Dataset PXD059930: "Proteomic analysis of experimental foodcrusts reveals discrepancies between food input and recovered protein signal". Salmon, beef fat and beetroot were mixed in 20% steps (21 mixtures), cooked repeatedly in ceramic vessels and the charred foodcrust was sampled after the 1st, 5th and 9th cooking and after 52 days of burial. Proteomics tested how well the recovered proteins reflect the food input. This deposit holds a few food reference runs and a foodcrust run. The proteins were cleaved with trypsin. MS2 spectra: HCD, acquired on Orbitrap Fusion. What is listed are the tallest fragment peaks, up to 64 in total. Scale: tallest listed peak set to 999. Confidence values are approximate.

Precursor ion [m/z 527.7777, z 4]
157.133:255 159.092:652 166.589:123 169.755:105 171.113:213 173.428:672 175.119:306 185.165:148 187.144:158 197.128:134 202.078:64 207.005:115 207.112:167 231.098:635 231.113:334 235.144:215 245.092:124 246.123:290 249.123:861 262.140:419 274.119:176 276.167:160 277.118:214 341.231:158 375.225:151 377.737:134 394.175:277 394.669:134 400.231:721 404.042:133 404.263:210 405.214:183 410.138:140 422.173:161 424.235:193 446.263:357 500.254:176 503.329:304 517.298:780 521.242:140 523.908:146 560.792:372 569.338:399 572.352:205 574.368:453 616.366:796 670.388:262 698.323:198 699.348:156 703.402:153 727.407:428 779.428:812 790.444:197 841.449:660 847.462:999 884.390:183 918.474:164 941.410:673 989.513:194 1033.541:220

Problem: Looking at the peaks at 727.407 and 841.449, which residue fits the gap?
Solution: Delta = 114.042; match: asparagine (N) (residue mass 114.043).

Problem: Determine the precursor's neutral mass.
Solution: 2107.082 Da, which is the difference m/z − 1.00728 multiplied by 4.

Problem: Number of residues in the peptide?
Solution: Residue count: 19.

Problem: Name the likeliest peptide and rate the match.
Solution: ALRLDTGNFSWGSEAVTRK
Confidence: 0.99

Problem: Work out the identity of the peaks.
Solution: 404.263 y3; 503.329 y4; 574.368 y5; 703.402 y6; 235.144 y6+++; 790.444 y7; 847.462 y8; 424.235 y8++; 1033.541 y9; 560.792 y10++; 341.231 b3; 569.338 b5; 670.388 b6; 727.407 b7; 841.449 b8; 276.167 b5-H2O++; 157.133 a2; 159.092 immonium W